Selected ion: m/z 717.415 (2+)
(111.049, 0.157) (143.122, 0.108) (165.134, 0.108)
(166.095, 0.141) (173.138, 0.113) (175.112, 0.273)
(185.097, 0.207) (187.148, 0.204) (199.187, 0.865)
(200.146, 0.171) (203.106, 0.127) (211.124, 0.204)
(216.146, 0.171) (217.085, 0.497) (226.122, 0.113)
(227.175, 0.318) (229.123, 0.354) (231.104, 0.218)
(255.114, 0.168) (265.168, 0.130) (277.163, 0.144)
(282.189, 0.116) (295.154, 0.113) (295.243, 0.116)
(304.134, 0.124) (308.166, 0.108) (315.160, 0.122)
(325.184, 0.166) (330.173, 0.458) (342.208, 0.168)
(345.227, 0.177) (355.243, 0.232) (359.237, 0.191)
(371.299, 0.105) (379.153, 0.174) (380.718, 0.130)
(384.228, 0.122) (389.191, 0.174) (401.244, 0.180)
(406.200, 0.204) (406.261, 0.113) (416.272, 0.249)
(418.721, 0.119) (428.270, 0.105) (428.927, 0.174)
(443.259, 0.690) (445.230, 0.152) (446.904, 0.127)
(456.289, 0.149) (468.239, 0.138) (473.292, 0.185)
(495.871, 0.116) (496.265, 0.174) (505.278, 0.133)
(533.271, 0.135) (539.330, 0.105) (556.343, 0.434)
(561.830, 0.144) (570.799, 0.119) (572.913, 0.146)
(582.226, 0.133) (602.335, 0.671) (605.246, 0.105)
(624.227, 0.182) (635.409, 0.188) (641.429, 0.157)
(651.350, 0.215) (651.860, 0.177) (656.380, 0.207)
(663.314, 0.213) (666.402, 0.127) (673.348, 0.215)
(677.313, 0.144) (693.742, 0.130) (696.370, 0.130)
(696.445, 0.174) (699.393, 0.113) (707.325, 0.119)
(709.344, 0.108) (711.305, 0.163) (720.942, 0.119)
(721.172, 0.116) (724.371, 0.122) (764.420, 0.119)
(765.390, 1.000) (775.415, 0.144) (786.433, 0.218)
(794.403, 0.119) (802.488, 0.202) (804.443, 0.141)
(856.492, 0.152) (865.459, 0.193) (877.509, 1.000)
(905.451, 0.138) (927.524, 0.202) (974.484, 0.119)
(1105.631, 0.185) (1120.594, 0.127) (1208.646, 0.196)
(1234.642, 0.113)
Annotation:
y3 +LAR: 359.237
y4 +G: 416.272
y5 +G: 473.292
y6 +E: 602.335
y7 +Y: 765.390
y9++ +LI: 496.265
b2 +LI: 227.175
b4 +TD: 443.259
b5 +L: 556.343
y2-NH3: 229.123
y3-NH3: 342.208
y12-H2O++: 651.860
a2: 199.187
int. ITD: 330.173
int. IYE: 406.200
int. DLIY: 505.278
First choice: LITDLIYEGGLAR, probability 99%
Monoisotopic mass: 1432.7926 Da; Bond coverage: 8 of 12; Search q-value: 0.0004

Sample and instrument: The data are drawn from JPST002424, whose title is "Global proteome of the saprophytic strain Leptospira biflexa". Leptospira biflexa cell proteins separated by SDS-PAGE; lanes cut into sections, in-gel digested, analysed by LC-MS/MS on a Q Exactive. Conditions of this sample: organism: Leptospira biflexa; strain: serovar Patoc strain Patoc 1 (Paris); fraction: gel section 9. Proteolytic enzyme: trypsin. Mass spectrometer: Q Exactive.